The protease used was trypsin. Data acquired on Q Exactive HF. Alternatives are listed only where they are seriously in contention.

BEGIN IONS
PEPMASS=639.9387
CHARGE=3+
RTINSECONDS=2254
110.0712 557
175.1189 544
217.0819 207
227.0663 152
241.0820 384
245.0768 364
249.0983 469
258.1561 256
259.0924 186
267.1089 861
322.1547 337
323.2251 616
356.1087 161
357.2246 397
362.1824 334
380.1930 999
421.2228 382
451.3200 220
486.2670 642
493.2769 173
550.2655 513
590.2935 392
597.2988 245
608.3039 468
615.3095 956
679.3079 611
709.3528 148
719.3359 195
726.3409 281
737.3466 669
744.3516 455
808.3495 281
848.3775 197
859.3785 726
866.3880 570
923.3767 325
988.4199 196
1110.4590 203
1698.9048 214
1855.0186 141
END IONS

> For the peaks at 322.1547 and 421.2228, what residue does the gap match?
The difference is 99.0681, which corresponds to valine (V), residue mass 99.0684.

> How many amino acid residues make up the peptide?
Residues: 15.

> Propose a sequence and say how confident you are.
EHLLDEEEDEEEVM[Oxidation]R
Match probability: 99%

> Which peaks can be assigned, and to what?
{"b3": 380.1930, "y5-CH4SO": 615.3095, "b2": 267.1089, "y7-CH4SO": 859.3785, "b6": 737.3466, "y4-CH4SO": 486.2670, "y5": 679.3079, "b7": 866.3880, "immonium H": 110.0712, "y1": 175.1189, "y4": 550.2655, "b2-H2O": 249.0983, "b5": 608.3039, "y6-CH4SO": 744.3516, "y3-CH4SO": 357.2246, "b5-H2O": 590.2935, "int(EE-H2O)": 241.0820, "y3": 421.2228, "int(DE)": 245.0768, "y2": 322.1547, "b3-H2O": 362.1824, "y7": 923.3767, "y6": 808.3495, "y2-CH4SO": 258.1561, "int(DE-CO)": 217.0819, "b9": 1110.4590, "b7-H2O": 848.3775, "y8-CH4SO": 988.4199, "b6-H2O": 719.3359, "int(EE)": 259.0924, "b4": 493.2769, "int(DE-H2O)": 227.0663, "a6": 709.3528}